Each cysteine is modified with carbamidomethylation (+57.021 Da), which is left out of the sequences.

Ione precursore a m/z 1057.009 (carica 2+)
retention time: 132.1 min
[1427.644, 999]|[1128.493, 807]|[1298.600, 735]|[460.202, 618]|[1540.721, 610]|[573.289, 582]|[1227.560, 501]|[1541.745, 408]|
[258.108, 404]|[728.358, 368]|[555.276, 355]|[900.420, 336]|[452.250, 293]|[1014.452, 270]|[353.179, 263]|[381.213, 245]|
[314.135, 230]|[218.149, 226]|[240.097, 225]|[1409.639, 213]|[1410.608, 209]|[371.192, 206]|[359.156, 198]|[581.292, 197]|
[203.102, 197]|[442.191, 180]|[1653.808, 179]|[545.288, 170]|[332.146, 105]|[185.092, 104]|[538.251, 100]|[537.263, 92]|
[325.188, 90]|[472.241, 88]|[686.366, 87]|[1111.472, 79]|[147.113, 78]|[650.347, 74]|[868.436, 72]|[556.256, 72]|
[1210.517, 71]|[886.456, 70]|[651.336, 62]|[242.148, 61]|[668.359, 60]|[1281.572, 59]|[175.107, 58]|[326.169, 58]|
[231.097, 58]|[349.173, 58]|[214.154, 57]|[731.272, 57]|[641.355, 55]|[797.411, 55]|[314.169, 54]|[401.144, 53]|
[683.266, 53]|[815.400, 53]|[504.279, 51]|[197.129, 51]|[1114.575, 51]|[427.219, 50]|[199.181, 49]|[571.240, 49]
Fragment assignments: y1 147.113, a2 175.107, b2-H2O 185.092, b2 203.102, internal QL-CO 214.154, y2 218.149, internal TE 231.097, internal EQ-H2O 240.097, internal QL 242.148, internal EQ 258.108, b3-H2O 314.135, internal IEA 314.169, b3 332.146, internal EQL-H2O 353.179, internal TEQ 359.156, internal EQL 371.192, y3 381.213, internal NNGD 401.144, b4-H2O 442.191, y4 452.250, b4 460.202, internal TEQL 472.241, a5 545.288, b5-H2O 555.276, b5-NH3 556.256, b5 573.289, y5 581.292, b6-H2O 668.359, b6 686.366, y6 728.358, b8-H2O 868.436, b8 886.456, y9 1014.452, y10-NH3 1111.472, y10 1128.493, y11 1227.560, y12-NH3 1281.572, y12 1298.600, y13-H2O 1409.639, y13-NH3 1410.608, y13 1427.644, y14 1540.721, y15 1653.808
Sequence: TTEQLIEAVNNGDFEAYAK (0.99)
Modifications: none
Elemental formula: C92H141N23O34
Calculated monoisotopic mass: 2112.0011 Da
Intensity explained: 85%
Bond coverage: 15 of 18
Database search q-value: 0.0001
Protein: Calcium/calmodulin-dependent protein kinase type II subunit beta (Camk2b, P28652)
Species: Mus musculus
Observed mass: 2112.003 Da

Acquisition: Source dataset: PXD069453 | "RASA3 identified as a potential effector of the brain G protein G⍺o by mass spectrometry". Derived from Mus musculus. Sample details: material: whole brain lysate immunoprecipitate; treatment: anti-Gαo IP, GDP; dose: 100 µM nucleotide; extract: gel plug in-gel tryptic digest. The proteins were cleaved with trypsin. Tandem mass spectra were obtained on Q Exactive Plus by means of HCD fragmentation.